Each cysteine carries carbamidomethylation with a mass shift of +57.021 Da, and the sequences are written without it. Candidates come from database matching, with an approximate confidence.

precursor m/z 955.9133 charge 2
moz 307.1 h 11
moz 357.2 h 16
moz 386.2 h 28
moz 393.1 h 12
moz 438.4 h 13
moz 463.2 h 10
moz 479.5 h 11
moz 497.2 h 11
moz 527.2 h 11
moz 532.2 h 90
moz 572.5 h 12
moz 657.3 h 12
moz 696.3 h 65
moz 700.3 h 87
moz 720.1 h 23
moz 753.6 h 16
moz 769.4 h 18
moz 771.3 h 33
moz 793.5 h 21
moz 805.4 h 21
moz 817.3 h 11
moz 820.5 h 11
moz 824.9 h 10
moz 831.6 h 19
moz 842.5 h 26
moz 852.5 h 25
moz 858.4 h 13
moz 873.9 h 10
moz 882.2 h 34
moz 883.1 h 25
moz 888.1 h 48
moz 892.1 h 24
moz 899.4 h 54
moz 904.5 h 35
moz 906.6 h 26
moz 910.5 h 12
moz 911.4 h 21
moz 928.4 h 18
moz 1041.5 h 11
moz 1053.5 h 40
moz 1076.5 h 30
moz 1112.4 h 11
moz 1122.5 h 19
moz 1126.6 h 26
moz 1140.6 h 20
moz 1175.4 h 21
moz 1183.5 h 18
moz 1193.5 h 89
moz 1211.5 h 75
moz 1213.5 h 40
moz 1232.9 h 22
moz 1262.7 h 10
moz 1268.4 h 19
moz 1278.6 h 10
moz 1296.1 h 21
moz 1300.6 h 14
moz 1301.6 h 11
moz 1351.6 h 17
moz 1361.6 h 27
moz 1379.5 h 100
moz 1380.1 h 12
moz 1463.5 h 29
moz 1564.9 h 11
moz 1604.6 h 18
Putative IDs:
- LSCSYSHW[Dioxidation]SAPAPQCK 90%
Modifications: dioxidation on W8
Molecular formula: C81H119N23O27S2
Share of listed intensity explained: 50%
Source protein: C4b-binding protein alpha chain (C4BPA, P04003)
Residues the ladder does not order: S2-S4, P11-A12, P13-Q14, C15-K16
Ion assignments:
moz 307.1 h 11 id y2
moz 357.2 h 16 id ?
moz 386.2 h 28 id ?
moz 393.1 h 12 id ?
moz 438.4 h 13 id ?
moz 463.2 h 10 id ?
moz 479.5 h 11 id ?
moz 497.2 h 11 id ?
moz 527.2 h 11 id b8^2
moz 532.2 h 90 id y4
moz 572.5 h 12 id ?
moz 657.3 h 12 id ?
moz 696.3 h 65 id ?
moz 700.3 h 87 id y6
moz 720.1 h 23 id ?
moz 753.6 h 16 id ?
moz 769.4 h 18 id ?
moz 771.3 h 33 id y7
moz 793.5 h 21 id ?
moz 805.4 h 21 id ?
moz 817.3 h 11 id b7-H2O
moz 820.5 h 11 id ?
moz 824.9 h 10 id ?
moz 831.6 h 19 id ?
moz 842.5 h 26 id ?
moz 852.5 h 25 id ?
moz 858.4 h 13 id y8
moz 873.9 h 10 id ?
moz 882.2 h 34 id ?
moz 883.1 h 25 id ?
moz 888.1 h 48 id ?
moz 892.1 h 24 id ?
moz 899.4 h 54 id y15^2
moz 904.5 h 35 id ?
moz 906.6 h 26 id ?
moz 910.5 h 12 id ?
moz 911.4 h 21 id ?
moz 928.4 h 18 id ?
moz 1041.5 h 11 id ?
moz 1053.5 h 40 id b8
moz 1076.5 h 30 id y9
moz 1112.4 h 11 id a9
moz 1122.5 h 19 id b9-H2O
moz 1126.6 h 26 id ?
moz 1140.6 h 20 id ?
moz 1175.4 h 21 id ?
moz 1183.5 h 18 id ?
moz 1193.5 h 89 id b10-H2O
moz 1211.5 h 75 id b10
moz 1213.5 h 40 id y10
moz 1232.9 h 22 id ?
moz 1262.7 h 10 id ?
moz 1268.4 h 19 id ?
moz 1278.6 h 10 id ?
moz 1296.1 h 21 id ?
moz 1300.6 h 14 id y11
moz 1301.6 h 11 id y11 M+1
moz 1351.6 h 17 id a12
moz 1361.6 h 27 id b12-H2O
moz 1379.5 h 100 id b12
moz 1380.1 h 12 id ?
moz 1463.5 h 29 id y12
moz 1564.9 h 11 id ?
moz 1604.6 h 18 id b14

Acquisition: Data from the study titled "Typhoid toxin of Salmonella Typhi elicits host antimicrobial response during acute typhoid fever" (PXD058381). The material is from Homo sapiens. Sample conditions: material: blood plasma, immunodepleted of 14 abundant proteins. Protein digestion was performed with trypsin. MS/MS on LTQ Orbitrap Elite, fragmentation by CID. Expect fragment mass errors of up to 0.5 m/z.